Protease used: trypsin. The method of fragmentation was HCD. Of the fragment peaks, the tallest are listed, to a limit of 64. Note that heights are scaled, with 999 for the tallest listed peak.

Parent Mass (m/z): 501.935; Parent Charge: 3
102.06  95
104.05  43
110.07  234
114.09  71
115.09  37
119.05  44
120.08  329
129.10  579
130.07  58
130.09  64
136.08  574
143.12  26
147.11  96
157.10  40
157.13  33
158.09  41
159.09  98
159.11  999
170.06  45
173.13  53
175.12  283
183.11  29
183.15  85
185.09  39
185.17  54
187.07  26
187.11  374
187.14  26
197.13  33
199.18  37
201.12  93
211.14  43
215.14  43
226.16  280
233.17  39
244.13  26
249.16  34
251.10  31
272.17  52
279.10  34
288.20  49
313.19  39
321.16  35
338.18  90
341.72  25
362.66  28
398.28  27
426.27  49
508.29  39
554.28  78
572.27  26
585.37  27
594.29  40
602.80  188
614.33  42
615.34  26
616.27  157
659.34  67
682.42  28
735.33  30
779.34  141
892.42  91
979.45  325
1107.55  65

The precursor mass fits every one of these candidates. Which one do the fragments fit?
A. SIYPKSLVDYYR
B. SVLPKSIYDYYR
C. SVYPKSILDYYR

B, SVLPKSIYDYYR. Ion types: b and y; matched: 4 for A, 11 for B and 5 for C.

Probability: 99%
Peak assignments: 136.08 immonium Y, 158.09 y1-NH3, 159.11 a2, 173.13 internal-SI-CO, 175.12 y1, 183.11 internal-SI-H2O, 183.15 internal-LP-CO, 187.11 b2, 201.12 internal-SI, 211.14 internal-LP, 226.16 internal-PK, 251.10 internal-YD-CO, 279.10 internal-YD, 313.19 internal-PKS, 321.16 y2-NH3, 338.18 y2, 426.27 internal-LPKS, 554.28 y8++, 594.29 y9-NH3++, 602.80 y9++, 616.27 y4, 659.34 y10++, 779.34 y5, 892.42 y6, 979.45 y7, 1107.55 y8